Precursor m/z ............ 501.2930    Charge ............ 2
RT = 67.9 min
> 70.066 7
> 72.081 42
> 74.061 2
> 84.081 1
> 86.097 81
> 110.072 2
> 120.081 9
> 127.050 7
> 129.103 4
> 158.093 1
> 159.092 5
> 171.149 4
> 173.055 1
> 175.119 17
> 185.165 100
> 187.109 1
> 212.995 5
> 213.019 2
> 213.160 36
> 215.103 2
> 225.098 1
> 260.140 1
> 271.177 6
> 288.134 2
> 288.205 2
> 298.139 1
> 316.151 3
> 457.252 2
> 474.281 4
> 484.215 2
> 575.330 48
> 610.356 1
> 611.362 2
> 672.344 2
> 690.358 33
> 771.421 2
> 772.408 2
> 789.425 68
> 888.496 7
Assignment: LVVDTWIR
Chance of being right: 99%
PTMs: none
Precursor mass error: +0.9 ppm
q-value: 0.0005
Protein match: Sushi domain-containing protein (DPMN_150162, A0A9D4J5Q0)
Protein's organism: Dreissena polymorpha
Assigned peaks: 72.081 = imm. V | 74.061 = imm. T | 86.097 = imm. L/I | 158.093 = y1-NH3 | 159.092 = imm. W | 175.119 = y1 | 185.165 = a2 | 187.109 = VD-CO internal | 213.160 = b2 | 215.103 = VD internal | 260.140 = TW-CO internal | 271.177 = y2-NH3 | 288.134 = TW internal | 288.205 = y2 | 298.139 = VDT-H2O internal | 316.151 = VDT internal | 457.252 = y3-NH3 | 474.281 = y3 | 575.330 = y4 | 672.344 = y5-H2O | 690.358 = y5 | 771.421 = y6-H2O | 789.425 = y6 | 888.496 = y7

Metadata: In terms of species, the sample is from Dreissena polymorpha. The peptides come from proteins digested with trypsin. Instrument: Q Exactive HF.